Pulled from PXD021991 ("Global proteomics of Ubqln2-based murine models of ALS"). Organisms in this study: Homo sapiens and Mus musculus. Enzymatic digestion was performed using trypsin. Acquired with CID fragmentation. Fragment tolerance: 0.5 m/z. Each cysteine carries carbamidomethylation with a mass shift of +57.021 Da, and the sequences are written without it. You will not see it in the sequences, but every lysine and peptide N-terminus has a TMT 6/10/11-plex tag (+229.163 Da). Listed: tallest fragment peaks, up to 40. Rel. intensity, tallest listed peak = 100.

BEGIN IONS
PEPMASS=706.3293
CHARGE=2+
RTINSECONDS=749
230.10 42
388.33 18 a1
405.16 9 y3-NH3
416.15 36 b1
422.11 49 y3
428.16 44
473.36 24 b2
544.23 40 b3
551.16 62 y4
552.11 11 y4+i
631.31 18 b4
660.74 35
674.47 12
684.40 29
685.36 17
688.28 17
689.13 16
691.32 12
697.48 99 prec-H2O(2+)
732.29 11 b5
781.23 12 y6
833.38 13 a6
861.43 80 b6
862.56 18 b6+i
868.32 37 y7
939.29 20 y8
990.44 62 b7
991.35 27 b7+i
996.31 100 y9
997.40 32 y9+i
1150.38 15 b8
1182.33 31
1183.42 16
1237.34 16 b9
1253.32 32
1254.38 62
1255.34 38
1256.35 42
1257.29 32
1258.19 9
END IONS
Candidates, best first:
* WGASTEECSR: very strong, 99%
Modifications: only the fixed ones; Elemental formula: C55[13C]4H91N16[15N]O21S; Precursor mass error: +2.8 ppm; Bond coverage: 9 of 9; Observed mass: 1410.644 Da; Residues whose order the peaks leave open: none